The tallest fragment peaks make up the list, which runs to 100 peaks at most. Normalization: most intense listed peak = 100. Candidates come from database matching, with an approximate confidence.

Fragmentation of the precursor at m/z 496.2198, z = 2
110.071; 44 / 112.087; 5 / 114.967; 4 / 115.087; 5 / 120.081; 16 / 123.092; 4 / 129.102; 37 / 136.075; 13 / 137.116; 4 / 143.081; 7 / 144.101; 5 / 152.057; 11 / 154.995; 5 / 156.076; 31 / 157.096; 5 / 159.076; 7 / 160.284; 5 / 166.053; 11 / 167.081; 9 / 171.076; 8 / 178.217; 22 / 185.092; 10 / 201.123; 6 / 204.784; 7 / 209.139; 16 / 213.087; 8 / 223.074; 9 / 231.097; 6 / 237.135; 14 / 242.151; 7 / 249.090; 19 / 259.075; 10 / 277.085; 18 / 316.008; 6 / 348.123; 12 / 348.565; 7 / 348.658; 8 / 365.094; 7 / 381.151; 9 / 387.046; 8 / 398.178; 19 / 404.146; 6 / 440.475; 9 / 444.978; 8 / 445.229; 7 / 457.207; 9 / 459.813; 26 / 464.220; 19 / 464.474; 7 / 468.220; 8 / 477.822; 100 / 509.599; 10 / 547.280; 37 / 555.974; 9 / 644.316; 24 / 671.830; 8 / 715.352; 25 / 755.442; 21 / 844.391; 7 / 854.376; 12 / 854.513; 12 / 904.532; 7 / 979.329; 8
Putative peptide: M[+15.9949]EAFVNQH
How sure: confident, 99%
Modified residues: oxidation on M1; Formula: C42H62N12O14S; Monoisotopic mass: 990.4229 Da; Share of listed intensity explained: 31%; Bonds covered: 5 of 7; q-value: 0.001; Taxon: Homo sapiens; Order not fixed by the main ion series: F4-V5, N6-Q7
Ions assigned: 110.071 is H immonium; 120.081 is F immonium; 156.076 is y1; 213.087 is b2-CH4SO; 249.090 is a2; 259.075 is b2-H2O; 277.085 is b2; 348.123 is b3; 381.151 is y3-NH3; 398.178 is y3; 464.220 is precursor-CH4SO^2+; 644.316 is y5; 715.352 is y6; 844.391 is y7

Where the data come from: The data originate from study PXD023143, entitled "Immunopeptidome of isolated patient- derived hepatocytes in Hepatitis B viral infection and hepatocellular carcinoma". The sample derives from Homo sapiens. HLA-I immunoprecipitation from isolated hepatocytes; peptides eluted with 0.15% TFA, 10 kDa filtered, C18/HLB desalted; nanoLC (50 cm C18, 2 h gradient) on Orbitrap Fusion Lumos, positive mode, DDA with HCD fragmentation. Sample conditions: extract: HLA-I bound peptides (immunoprecipitation). Prep note: protease digestion skipped. Instrument: Orbitrap Fusion Lumos (fragmentation by HCD).